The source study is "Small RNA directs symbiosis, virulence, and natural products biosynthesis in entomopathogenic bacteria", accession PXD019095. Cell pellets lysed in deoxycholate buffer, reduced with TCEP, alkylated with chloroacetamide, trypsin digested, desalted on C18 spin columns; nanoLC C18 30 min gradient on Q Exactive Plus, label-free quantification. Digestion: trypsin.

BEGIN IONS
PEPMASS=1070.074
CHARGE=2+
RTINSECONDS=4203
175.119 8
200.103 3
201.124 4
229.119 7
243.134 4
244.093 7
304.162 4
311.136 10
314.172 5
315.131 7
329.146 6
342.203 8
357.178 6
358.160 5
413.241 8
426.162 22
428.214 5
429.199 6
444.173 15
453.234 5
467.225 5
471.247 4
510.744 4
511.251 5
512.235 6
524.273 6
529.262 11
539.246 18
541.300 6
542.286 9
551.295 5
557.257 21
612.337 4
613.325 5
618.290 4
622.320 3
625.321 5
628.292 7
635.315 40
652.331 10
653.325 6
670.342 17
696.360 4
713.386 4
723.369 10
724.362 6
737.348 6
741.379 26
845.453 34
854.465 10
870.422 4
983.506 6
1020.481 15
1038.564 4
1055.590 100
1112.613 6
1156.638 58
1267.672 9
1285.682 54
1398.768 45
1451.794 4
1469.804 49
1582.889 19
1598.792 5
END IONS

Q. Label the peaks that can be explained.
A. 175.119 y1 +R; 304.162 y2 +E; 467.225 y3 +Y; 635.315 y5 +PA; 845.453 y7 +PL; 1055.590 y9 +PL; 1156.638 y10 +T; 1285.682 y11 +E; 1398.768 y12 +L; 1469.804 y13 +A; 1582.889 y14 +L; 329.146 b3 +EAQ; 444.173 b4 +D; 557.257 b5 +L; 670.342 b6 +L; 741.379 b7 +A; 854.465 b8 +L; 983.506 b9 +E; 618.290 y5-17; 1038.564 y9-17; 1267.672 y11-18; 1451.794 y13-18; 311.136 b3-18; 426.162 b4-18; 539.246 b5-18; 652.331 b6-18; 723.369 b7-18; 529.262 a5; 713.386 a7; 200.103 int. AQ; 201.124 int. DL-28; 229.119 int. DL; 243.134 int. LE; 244.093 int. QD; 314.172 int. ALE; 315.131 int. AQD; 342.203 int. DLL; 357.178 int. QDL; 413.241 int. DLLA; 428.214 int. AQDL; 653.325 b6-18 isotope; 724.362 b7-18 isotope

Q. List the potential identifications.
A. EAQDLLALETPLPLPAYER (99%)

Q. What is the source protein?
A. Glycine--tRNA ligase alpha subunit (glyQ, Q7N9M7), residues 229 to 247.

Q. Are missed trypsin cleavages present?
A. It has none.

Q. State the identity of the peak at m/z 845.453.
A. It is y7 at m/z 845.453: the last 7 residues (PLPAYER), charge 1+.